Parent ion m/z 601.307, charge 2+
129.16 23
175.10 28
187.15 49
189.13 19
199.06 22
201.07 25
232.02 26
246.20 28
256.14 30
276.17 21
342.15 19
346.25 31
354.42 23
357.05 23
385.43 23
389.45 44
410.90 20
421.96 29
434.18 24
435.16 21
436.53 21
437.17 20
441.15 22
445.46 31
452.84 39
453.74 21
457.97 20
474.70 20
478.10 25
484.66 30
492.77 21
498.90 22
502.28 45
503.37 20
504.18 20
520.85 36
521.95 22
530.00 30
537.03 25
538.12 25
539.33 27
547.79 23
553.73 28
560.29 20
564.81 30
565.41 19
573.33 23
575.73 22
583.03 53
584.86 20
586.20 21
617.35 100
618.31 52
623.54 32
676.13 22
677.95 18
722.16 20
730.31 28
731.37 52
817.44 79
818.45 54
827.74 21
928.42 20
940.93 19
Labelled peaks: y1 +R 175.10; y2 +T 276.17; y4 +II 502.28; y5 +D 617.35; y6 +I 730.31; y7 +S 817.44; b2 +[-17.0265]-QS 199.06; b3 +G 256.14; y4 isotope 503.37; y5 isotope 618.31
Best candidate: [-17.0265]-QSGESIDIITR (99%)
Modified residues: ammonia loss on the N-terminus; Theoretical neutral mass: 1200.5986 Da; Measured neutral mass: 1200.599 Da; Order taken from the database: Q1-S2

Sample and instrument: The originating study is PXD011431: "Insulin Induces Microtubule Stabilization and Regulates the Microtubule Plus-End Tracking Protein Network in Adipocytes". The study's record names Rattus norvegicus and Mus musculus. Expect fragment mass errors of up to 0.5 m/z.